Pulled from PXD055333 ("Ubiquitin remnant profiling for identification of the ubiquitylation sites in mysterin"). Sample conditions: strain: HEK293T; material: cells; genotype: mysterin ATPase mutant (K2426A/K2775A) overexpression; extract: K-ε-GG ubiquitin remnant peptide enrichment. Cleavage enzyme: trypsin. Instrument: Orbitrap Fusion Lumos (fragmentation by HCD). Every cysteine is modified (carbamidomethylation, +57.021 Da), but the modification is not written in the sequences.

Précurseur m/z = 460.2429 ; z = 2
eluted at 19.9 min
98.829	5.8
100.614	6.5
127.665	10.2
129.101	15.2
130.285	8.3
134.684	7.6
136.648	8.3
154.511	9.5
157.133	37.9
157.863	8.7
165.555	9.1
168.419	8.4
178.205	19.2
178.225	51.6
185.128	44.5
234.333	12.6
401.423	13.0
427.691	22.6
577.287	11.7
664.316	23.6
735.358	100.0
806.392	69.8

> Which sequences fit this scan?
IAASK[GG]CR (confidence 99%)

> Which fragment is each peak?
y3 (577.287) | y4 (664.316) | y5 (735.358) | y6 (806.392) | b2 (185.128) | a2 (157.133)

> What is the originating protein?
Transcription factor JunD (JUND, P17535), residues 280 to 286; number of other genes with the same peptide: 2.

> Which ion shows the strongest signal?
The peak at m/z 735.358 is y5: the last 5 residues (ASKCR), charge 1+.

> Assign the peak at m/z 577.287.
The peak at m/z 577.287 is assigned to y3, which represents the last 3 residues (KCR), charge 1+.

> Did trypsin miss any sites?
No.